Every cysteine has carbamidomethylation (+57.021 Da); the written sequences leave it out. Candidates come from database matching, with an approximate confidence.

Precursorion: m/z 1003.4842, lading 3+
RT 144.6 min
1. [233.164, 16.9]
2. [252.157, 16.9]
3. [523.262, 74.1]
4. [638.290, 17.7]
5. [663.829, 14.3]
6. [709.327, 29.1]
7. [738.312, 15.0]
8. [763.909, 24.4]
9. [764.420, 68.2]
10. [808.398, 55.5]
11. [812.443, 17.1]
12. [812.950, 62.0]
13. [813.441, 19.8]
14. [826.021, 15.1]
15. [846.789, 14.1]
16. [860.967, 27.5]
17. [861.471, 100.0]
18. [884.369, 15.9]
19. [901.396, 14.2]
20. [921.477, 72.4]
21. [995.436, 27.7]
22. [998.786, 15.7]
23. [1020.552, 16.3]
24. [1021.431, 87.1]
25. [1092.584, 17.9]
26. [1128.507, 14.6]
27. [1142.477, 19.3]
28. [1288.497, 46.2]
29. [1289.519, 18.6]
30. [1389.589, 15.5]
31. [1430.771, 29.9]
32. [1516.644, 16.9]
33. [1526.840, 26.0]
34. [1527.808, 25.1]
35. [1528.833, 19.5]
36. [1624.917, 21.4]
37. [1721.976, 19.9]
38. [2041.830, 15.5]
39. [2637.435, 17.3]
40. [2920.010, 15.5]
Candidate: GGGGSGGGGTQGAEEEPPPPLQAVLVADSFNR, 0.90
PTMs: none; Elemental formula: C127H198N38O47; Calculated mass: 3007.4272 Da; Mass error: +1.2 ppm; Backbone bonds with an ion: 9 of 31; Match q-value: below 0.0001; Protein match: Translation initiation factor eIF2B subunit epsilon (Eif2b5, Q8CHW4); Protein positions: 19-50; Protein's organism: Mus musculus; Neutral mass: 3007.431 Da
Assignments: 523.26 = y4+ | 921.48 = y8+ | 808.40 = y7+ | 1288.50 = b16+ | 709.33 = y6+ | 860.97 = y16++ | 1526.84 = y14+ | 763.91 = y14++ | 638.29 = y5+ | 812.44 = y15++ | 1020.55 = y9+

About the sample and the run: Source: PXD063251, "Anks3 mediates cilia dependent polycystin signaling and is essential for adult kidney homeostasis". The sample is from Mus musculus. Recorded for this sample: strain: Pkd1 flox/flox; Pax8rtTA; TetOCre; material: primary kidney cell culture; extract: anti-Anks3 immunoprecipitate, 75 kDa gel band. Proteins were subjected to digestion with trypsin. Tandem mass spectra were obtained on Q Exactive Plus.